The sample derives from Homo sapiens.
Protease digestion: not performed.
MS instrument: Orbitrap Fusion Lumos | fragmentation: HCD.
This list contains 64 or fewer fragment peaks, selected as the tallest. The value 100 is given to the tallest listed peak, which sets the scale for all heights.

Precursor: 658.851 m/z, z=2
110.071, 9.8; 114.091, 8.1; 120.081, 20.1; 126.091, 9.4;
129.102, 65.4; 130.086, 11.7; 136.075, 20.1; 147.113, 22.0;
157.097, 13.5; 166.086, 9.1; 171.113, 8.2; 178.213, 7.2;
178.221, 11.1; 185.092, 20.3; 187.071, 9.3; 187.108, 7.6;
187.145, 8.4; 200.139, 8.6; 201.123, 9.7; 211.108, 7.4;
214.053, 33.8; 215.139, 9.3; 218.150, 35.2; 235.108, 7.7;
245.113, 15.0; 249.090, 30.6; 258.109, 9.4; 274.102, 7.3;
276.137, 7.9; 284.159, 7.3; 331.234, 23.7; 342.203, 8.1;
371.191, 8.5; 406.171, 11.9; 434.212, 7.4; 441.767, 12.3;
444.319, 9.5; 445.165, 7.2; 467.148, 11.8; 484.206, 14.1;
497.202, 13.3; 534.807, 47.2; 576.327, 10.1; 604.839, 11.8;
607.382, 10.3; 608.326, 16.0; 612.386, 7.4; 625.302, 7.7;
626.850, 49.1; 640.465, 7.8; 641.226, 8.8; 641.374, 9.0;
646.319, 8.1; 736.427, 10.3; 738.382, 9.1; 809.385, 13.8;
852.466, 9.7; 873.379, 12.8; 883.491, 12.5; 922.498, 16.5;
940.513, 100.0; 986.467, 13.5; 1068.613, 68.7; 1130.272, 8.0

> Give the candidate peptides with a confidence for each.
TM(+15.99)KGFEYILAK, confident, 99%

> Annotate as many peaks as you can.
y1 (147.11); y2 (218.15); y3 (331.23); y4 (444.32); y5 (607.38); y6 (736.43); y7 (883.49); y8 (940.51); y9 (1068.61); y9²⁺ (534.81); y10²⁺ (608.33); b2 (249.09); b4 (434.21); b7 (873.38); b8 (986.47); y1-H2O (129.10); y1-NH3 (130.09); y2-H2O (200.14); y2-NH3 (201.12); y8-H2O (922.50); y10-CH4SO²⁺ (576.33); b2-CH4SO (185.09); b6-CH4SO (646.32); b7-CH4SO (809.39); precursor-CH4SO²⁺ (626.85); internal M(+15.99)K (276.14); internal GFEY (497.20); F immonium (120.08); Y immonium (136.08)

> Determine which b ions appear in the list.
b2, b4, b7 and b8.

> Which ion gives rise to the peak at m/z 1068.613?
The signal at m/z 1068.613 is annotated y9: the last 9 residues (KGFEYILAK), charge 1+.